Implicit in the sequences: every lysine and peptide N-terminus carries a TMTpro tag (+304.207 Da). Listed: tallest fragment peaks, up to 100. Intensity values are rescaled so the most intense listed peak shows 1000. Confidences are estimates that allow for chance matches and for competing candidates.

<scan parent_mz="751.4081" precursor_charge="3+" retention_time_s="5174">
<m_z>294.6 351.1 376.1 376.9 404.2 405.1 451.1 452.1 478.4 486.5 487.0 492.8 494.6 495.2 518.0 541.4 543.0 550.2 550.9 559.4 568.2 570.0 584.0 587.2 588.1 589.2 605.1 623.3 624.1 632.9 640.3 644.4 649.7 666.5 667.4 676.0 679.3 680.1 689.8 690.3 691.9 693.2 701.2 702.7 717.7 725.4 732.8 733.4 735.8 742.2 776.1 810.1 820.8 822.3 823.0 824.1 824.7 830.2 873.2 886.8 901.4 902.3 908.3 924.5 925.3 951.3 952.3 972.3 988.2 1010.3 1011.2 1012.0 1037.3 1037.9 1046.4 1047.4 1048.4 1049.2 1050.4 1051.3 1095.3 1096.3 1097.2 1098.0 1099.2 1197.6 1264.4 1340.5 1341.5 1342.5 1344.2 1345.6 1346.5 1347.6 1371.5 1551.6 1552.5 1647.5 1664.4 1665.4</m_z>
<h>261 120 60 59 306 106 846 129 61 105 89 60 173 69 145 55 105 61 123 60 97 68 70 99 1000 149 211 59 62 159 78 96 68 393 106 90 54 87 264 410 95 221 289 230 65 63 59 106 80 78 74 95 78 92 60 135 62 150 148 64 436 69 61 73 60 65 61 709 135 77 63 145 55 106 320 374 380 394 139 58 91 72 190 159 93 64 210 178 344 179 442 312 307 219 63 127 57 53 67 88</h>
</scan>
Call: VNSPGGGVYESAEIHK (99%)
Elemental formula: C87[13C]14H160N22[15N]4O31
Theoretical neutral mass: 2251.2094 Da
Share of listed intensity explained: 44%
Cleavages seen: 11 of 15
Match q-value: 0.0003
Fragment assignments: 294.6 y2++, 351.1 y3++, 376.1 a1, 404.2 b1, 405.1 b1 M+1, 451.1 y1, 452.1 y1 M+1, 486.5 b8++, 494.6 y6++, 568.2 b9++, 587.2 b3-H2O, 588.1 y2, 589.2 y2 M+1, 605.1 b3, 632.9 b10++, 676.0 b11++, 690.3 y9++, 701.2 y3, 702.7 b12-H2O++, 742.2 b5-NH3, 824.1 y13++ or b14-H2O++, 830.2 y4, 873.2 b7, 901.4 y5, 902.3 y5 M+1, 972.3 b8, 988.2 y6, 1264.4 b10, 1551.6 b13, 1552.5 b13 M+1

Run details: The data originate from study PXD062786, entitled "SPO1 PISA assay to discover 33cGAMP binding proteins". The sample derives from Bacillus phage SPO1. Recorded for this sample: material: phage-infected cell lysate; extract: soluble protein after heat treatment (PISA); multiplexed conditions: buffer control, 3′3′-cGAMP 200 µM, 3′3′-cGG 200 µM; heat gradient 48–58 °C. The digestion used trypsin. Recorded with CID fragmentation (instrument: Orbitrap Eclipse). Expect fragment mass errors of up to 0.5 m/z.